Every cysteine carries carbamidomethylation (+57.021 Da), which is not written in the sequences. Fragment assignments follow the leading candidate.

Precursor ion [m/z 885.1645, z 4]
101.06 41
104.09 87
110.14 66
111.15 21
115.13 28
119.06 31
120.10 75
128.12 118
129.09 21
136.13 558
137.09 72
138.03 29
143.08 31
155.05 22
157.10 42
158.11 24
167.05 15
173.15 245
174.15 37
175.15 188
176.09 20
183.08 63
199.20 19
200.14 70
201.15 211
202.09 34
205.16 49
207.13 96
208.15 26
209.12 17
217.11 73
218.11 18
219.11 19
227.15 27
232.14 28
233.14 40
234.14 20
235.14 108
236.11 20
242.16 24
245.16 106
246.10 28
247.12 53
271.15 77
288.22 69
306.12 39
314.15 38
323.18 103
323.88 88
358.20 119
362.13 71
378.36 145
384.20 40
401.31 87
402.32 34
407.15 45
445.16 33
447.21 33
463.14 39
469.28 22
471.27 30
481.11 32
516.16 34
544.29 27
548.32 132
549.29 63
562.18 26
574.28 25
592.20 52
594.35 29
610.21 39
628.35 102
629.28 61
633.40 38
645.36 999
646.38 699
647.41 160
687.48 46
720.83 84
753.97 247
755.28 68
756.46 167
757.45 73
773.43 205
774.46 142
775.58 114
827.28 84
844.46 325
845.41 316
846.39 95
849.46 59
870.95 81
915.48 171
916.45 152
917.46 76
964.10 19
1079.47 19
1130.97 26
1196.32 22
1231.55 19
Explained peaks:
- y1 +R, 175.15
- y2 +L, 288.22
- y3 +L, 401.31
- y4 +F, 548.32
- y5 +P, 645.36
- y5^2, 323.18
- y6 +Q, 773.43
- y7 +A, 844.46
- y8 +A, 915.48
- b4, 447.21
- b5 +D, 562.18
- y1-H2O, 157.10
- y2-NH3, 271.15
- y3-NH3, 384.20
- y5-NH3, 628.35
- y6-NH3, 756.46
- b2-H2O, 183.08
- b3-H2O, 314.15
- a2, 173.15
- b2 or y3^2, 201.15
- imm M, 104.09
- imm H, 110.14
- imm F, 120.10
- imm Y, 136.13
- y4 M+1, 549.29
- y6-NH3 M+1, 757.45
Proposed sequence: VTMDDFLTAHHEMGHIQYDM[+15.9949]AYAAQPFLLR
Posterior probability: 55%
Other contenders: VTMDDFLTAHHEM[+15.9949]GHIQYDMAYAAQPFLLR (prob. 35%)

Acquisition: The protease here was trypsin. Acquisition was done on Orbitrap Fusion Lumos. MS2 resolution: low (0.5 m/z tolerance).